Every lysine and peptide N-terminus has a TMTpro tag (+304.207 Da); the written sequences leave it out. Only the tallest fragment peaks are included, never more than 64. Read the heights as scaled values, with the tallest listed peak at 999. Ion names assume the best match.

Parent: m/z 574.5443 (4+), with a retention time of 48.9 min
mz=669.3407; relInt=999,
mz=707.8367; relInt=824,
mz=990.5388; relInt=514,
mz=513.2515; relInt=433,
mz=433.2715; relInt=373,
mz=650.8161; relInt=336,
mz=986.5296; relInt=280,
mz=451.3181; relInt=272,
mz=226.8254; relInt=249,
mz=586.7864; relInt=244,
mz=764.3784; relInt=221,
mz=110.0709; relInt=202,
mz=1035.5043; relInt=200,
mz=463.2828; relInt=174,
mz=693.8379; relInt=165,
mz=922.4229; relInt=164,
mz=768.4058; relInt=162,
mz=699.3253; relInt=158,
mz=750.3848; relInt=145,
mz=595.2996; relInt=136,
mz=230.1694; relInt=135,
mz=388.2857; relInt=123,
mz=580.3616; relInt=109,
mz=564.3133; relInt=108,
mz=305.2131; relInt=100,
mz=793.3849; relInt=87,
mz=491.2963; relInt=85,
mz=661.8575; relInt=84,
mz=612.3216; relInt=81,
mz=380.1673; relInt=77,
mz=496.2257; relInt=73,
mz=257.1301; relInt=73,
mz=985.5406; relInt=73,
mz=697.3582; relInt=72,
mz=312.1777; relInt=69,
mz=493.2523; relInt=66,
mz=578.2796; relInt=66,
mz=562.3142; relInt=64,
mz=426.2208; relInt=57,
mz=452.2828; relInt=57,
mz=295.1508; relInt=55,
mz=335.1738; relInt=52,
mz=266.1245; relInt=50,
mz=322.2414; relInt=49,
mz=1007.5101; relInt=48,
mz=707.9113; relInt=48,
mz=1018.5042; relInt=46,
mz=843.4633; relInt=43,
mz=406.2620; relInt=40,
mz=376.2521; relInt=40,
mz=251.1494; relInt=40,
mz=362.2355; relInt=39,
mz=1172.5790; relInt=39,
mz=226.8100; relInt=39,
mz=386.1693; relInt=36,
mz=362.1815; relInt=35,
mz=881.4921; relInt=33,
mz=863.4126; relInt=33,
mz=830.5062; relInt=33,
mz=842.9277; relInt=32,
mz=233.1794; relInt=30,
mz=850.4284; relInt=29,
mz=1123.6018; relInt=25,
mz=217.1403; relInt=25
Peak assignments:
- 110.0709: H immonium
- 251.1494: internal IH
- 257.1301: y4++
- 266.1245: internal HQ
- 295.1508: y2-NH3+
- 305.2131: cleaved tag
- 312.1777: y2+
- 335.1738: y6++
- 380.1673: internal HQN
- 426.2208: y3+
- 433.2715: b1+
- 493.2523: internal IHQN
- 496.2257: y4-NH3+
- 513.2515: y4+
- 564.3133: b2+
- 578.2796: b7-NH3++
- 586.7864: b7++
- 595.2996: y5-NH3+
- 612.3216: y5+
- 650.8161: b8++
- 669.3407: y6+
- 699.3253: b9-NH3++
- 707.8367: b9++
- 764.3784: b10++
- 768.4058: y7+
- 793.3849: b4+
- 881.4921: y8+
- 922.4229: b5+
- 1007.5101: a6+
- 1035.5043: b6+
- 1123.6018: y10+
Peptide call: QMNDEIHQNLVGVSNHR
Confidence: 99%
Theoretical neutral mass: 2294.1511 Da
Precursor mass error: -1.3 ppm
Explained intensity: 63%
Precursor neutral mass: 2294.148 Da
Order not shown by the fragments: N3-D4, H16-R17

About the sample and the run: The enzyme used for digestion was trypsin. Data were collected on Orbitrap Fusion Lumos.